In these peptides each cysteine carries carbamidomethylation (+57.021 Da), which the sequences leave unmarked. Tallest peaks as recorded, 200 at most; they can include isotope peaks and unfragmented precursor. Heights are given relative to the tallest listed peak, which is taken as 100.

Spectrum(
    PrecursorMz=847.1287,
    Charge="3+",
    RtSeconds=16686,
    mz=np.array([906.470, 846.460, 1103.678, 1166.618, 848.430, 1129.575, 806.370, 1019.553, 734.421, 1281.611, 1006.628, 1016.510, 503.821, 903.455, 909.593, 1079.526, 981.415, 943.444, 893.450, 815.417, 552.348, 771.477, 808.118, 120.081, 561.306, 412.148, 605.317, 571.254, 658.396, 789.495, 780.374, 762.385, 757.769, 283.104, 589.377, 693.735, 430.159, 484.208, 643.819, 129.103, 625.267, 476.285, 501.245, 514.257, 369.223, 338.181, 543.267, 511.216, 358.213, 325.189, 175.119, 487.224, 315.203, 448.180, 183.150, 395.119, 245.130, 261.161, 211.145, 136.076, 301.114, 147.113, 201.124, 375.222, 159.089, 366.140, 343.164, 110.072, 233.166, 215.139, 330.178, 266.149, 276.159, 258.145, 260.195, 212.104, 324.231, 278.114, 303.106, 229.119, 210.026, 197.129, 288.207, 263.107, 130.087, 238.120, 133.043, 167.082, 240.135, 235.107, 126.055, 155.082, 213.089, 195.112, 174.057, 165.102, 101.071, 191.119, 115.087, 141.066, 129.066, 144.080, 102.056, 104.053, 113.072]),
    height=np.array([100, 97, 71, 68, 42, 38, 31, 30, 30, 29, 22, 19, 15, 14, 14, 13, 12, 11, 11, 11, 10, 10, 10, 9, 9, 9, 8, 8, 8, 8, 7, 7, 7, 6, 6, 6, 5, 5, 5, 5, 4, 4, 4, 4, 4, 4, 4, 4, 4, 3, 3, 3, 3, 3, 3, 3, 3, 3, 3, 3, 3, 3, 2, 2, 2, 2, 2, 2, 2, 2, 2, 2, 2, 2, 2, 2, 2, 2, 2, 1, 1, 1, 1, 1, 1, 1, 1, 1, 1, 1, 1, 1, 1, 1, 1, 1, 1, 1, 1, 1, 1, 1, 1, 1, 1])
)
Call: AKDFTENPLLFCPPPALLSIPAK, 90%
Mods: only the fixed ones; Elemental formula: C119H187N27O32S; Calculated mass: 2538.3556 Da; Explained intensity: 27%; Bond coverage: 8 of 22; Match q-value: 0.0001; Precursor neutral mass: 2538.364 Da; Residues the ladder does not order: A1-N7, P8-L9, F11-C12, P15-I20, P21-A22
Fragment ions: immonium E (102.056), immonium F (120.081), y(1)-H2O (129.103), y(1)-NH3 (130.087), immonium C(cam) (133.043), y(1) (147.113), y(2)-NH3 (201.124), PPA internal (266.149), y(3) (315.203), PLL internal (324.231), NPL internal (325.189), PPPAL internal (476.285), y(10)(2+) (503.821), y(11)(2+) (552.348), b(7) (806.370), y(9) (909.593), y(10) (1006.628), b(9) (1016.510), y(11) (1103.678), b(10) (1129.575)

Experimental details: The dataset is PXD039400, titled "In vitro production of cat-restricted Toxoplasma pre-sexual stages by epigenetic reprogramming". Species listed for the study: Homo sapiens and Toxoplasma gondii RH. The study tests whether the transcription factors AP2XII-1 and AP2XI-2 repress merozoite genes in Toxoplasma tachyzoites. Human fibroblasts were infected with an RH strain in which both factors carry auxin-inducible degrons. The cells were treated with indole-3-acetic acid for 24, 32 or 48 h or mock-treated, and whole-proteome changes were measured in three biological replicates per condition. Sample conditions: strain: RH AP2XII-1 mAID / AP2XI-2 mAID; material: infected human foreskin fibroblast cells; genotype: AP2XII-1 and AP2XI-2 conditional double knockdown (auxin-inducible degron); treatment: indole-3-acetic acid (AP2 depletion); time: 48 h; medium: DMEM with 10% fetal bovine serum. Proteins were proteolysed with trypsin. The measurements were made on Q Exactive HF.